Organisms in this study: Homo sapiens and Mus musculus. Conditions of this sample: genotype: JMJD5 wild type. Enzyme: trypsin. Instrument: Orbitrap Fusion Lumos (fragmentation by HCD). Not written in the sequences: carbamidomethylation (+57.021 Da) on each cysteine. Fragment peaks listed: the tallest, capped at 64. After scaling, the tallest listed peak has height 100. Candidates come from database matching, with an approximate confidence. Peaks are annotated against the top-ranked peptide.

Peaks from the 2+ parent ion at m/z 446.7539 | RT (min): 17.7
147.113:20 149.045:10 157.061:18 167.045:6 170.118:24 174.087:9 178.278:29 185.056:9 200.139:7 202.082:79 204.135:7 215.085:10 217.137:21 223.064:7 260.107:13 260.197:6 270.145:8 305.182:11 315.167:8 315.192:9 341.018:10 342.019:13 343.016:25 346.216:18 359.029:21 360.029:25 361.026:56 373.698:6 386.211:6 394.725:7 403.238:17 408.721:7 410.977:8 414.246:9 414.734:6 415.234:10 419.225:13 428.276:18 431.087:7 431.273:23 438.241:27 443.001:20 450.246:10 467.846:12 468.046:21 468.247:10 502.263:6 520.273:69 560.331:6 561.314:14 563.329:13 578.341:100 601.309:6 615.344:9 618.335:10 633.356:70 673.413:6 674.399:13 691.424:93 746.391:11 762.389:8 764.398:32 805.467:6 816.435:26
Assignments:
- y1 +K, 147.113
- y3 +RQ, 431.273
- y4 +F, 578.341
- y5 +L, 691.424
- y5++, 346.216
- y6 +N, 805.467
- y6++, 403.238
- b2 +SN, 202.082
- b3 +L, 315.167
- b5 +FR, 618.335
- b6 +Q, 746.391
- b6++, 373.698
- y3-NH3, 414.246
- y4-H2O, 560.331
- y4-NH3, 561.314
- y5-NH3, 674.399
- y6-NH3++, 394.725
- b2-NH3, 185.056
- b5-NH3, 601.309
- a2, 174.087
- precursor-NH3++, 438.241
Proposed sequence: SNLFRQK
Confidence: near certain
Elemental formula: C39H65N13O11
Mass error: +0.7 ppm
Explained intensity: 41%
Bonds covered: 6 of 6
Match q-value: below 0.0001
Protein match: Zinc finger protein 589 (ZNF589, Q86UQ0)
Protein's organism: Homo sapiens
Probable second peptide in the scan: GAMLTNTGK (2+, m/z 446.73): y2 204.135, b3 260.107, y3 305.182, y4 419.225, y5 520.273, y6 633.356, y7 764.398